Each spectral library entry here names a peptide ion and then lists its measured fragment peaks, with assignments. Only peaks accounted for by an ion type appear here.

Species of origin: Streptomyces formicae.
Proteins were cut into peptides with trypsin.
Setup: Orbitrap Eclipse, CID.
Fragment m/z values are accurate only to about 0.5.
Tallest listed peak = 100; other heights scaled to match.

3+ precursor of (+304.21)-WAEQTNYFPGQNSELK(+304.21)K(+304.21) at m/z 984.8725
451.37	24	y1
463.34	8	a1
491.33	16	b1
562.34	16	b2
691.35	25	b3
692.27	8	b3 isotope
804.99	100	y9²⁺
819.37	17	b4
878.49	28	y10²⁺
883.65	28	y2
920.50	18	b5
960.00	11	y11²⁺
1034.57	19	b6
1132.12	12	y14²⁺
1197.55	56	b7
1198.59	36	b7 isotope
1212.79	12	y5
1252.14	35	b16²⁺
1326.81	14	y6
1344.71	86	b8
1345.71	87	b8 isotope
1454.82	12	y7
1608.98	49	y9
1609.91	39	y9 isotope
Probability: 99%

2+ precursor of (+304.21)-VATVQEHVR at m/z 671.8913
376.27	17	a1
404.33	45	b1
411.26	41	y3
475.28	13	b2
535.32	29	b7²⁺
540.28	5	y4
576.39	7	b3
584.84	14	b8²⁺
657.39	9	b4-H2O
662.91	45	precursor-H2O²⁺
767.34	8	y6
803.51	10	b5
868.35	13	y7
932.54	51	b6
933.58	4	b6 isotope
939.48	100	y8
1069.57	17	b7
1168.66	30	b8
1169.63	7	b8 isotope
Probability: 99%

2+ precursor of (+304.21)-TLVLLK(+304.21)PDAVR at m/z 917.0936
345.20	41	y3
406.29	23	b1
491.31	4	a2
519.36	30	b2
557.31	61	y5
590.50	6	a3
618.44	48	b3
639.01	21	b6²⁺
731.44	49	b4
744.96	6	b8²⁺
830.00	11	b10²⁺
844.57	26	b5
845.55	7	b5 isotope
908.06	33	precursor-H2O²⁺
989.62	49	y6
990.63	9	y6 isotope
1102.74	54	y7
1215.77	78	y8
1216.75	12	y8 isotope
1276.87	91	b6
1277.79	11	b6 isotope
1314.81	38	y9
1315.72	5	y9 isotope
1427.90	43	y10
1428.90	8	y10 isotope
1488.97	100	b8
1658.94	6	b10
Probability: 99%

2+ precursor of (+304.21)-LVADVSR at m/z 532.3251
175.04	4	y1
245.07	3	y2-NH3
262.11	2	y2
343.17	2	y3-H2O
361.22	85	y3
418.28	14	b1
419.27	1	b1 isotope
517.31	7	b2
523.38	22	precursor-H2O²⁺
547.23	3	y5
588.41	4	b3
646.34	9	y6
703.42	100	b4
704.36	5	b4 isotope
802.36	7	b5
889.48	13	b6
890.45	1	b6 isotope
Probability: 99%